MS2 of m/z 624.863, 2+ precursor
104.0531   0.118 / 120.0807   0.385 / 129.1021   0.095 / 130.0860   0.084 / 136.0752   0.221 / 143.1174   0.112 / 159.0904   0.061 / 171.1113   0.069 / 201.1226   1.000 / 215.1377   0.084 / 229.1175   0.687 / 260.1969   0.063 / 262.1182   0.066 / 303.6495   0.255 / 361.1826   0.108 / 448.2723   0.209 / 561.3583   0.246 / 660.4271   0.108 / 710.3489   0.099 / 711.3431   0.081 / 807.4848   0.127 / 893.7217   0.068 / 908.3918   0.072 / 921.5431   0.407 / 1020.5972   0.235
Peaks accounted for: a2+ at 201.12 | b2+ at 229.12 | y8+ at 921.54 | Imm-F at 120.08 | y5+ at 561.36 | y9+ at 1020.60 | y4+ at 448.27 | y7+ at 807.48 | internal-VNF at 361.18 | y6+ at 660.43 | y1-H2O+ at 129.10 | internal-LT at 215.14 | y1-NH3+ at 130.09 | internal-NF at 262.12 | y2+ at 260.20
Ranking: {"DLVNFVLTSLK": "high, 99%"}
Explained intensity: 77%; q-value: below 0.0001; Taxon: Streptococcus mutans

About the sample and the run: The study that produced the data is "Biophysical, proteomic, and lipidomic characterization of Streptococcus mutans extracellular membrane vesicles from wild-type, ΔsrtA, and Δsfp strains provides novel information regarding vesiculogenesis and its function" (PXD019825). The sample material stems from Streptococcus mutans serotype C. The sample: material: cytoplasmic membrane; medium: Terleckyj defined medium; genotype: srtA deletion. Protease for the digest: trypsin. Instrument = Q Exactive HF.